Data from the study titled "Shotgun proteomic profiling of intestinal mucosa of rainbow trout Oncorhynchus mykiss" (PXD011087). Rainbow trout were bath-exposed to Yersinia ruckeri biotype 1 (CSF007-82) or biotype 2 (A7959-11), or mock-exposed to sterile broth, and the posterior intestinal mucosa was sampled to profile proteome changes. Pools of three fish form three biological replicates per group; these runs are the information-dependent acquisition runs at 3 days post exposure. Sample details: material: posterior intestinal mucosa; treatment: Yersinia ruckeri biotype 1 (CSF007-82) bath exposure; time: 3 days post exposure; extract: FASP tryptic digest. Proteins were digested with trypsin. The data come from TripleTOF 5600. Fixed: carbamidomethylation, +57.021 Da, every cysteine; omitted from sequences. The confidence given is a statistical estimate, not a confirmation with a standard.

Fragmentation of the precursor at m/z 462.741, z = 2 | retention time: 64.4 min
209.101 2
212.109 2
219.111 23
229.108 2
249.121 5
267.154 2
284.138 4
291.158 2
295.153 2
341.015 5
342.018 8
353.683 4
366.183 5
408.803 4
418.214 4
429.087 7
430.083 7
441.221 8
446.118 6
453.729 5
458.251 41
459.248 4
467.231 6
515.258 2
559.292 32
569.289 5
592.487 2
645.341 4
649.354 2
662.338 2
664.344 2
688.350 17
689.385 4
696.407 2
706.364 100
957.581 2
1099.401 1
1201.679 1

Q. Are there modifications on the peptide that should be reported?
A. Negative.

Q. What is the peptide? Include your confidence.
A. AFFTPWR, 95%

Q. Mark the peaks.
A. b_2 219.111 | internal FT 249.121 | internal PW 284.138 | y_5^2+ 353.683 | b_3 366.183 | y_6-H2O^2+ 418.214 | y_3-NH3 441.221 | precursor-H2O^2+ 453.729 | y_3 458.251 | b_4 467.231 | y_4 559.292 | y_5-H2O 688.350 | y_5 706.364

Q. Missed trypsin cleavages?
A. Zero missed sites.